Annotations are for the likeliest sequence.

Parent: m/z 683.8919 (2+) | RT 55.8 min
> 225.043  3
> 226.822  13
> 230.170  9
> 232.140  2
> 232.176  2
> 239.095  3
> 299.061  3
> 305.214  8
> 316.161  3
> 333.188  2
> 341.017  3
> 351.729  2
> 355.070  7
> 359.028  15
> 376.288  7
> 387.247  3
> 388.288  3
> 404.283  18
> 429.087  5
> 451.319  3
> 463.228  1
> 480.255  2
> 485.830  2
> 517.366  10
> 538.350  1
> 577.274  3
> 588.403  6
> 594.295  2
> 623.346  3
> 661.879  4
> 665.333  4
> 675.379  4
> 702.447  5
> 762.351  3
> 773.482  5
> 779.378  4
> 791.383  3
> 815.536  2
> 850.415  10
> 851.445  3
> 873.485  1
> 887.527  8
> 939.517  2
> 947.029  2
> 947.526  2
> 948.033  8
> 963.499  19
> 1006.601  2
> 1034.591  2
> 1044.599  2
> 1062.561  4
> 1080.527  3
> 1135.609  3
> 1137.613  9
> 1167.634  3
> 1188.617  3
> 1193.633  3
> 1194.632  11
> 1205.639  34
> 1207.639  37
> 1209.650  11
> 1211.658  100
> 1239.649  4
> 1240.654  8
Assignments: {"y2": 232.140, "tag ion": 305.214, "y3-NH3": 316.161, "y3": 333.188, "a1": 376.288, "b1": 404.283, "y4-NH3": 463.228, "y4": 480.255, "b2": 517.366, "y5-NH3": 577.274, "b3": 588.403, "y5": 594.295, "y6": 665.333, "prec-NH3++": 675.379, "b4": 702.447, "y7-NH3": 762.351, "b5": 773.482, "y7": 779.378, "y8": 850.415, "b6": 887.527, "y9": 963.499, "a7": 1006.601, "b7": 1034.591}
Peptide matches:
1) (tmtpro)-VIANANFTGR (secure)
Elemental formula: C54[13C]7H100N16[15N]2O17 | Calculated monoisotopic mass: 1365.7689 Da | Error: +0.2 ppm | Backbone bonds with an ion: 8 of 9 | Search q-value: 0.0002 | Neutral mass: 1365.769 Da

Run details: The digesting enzyme was trypsin. The mass spectrometer was Orbitrap Fusion Lumos.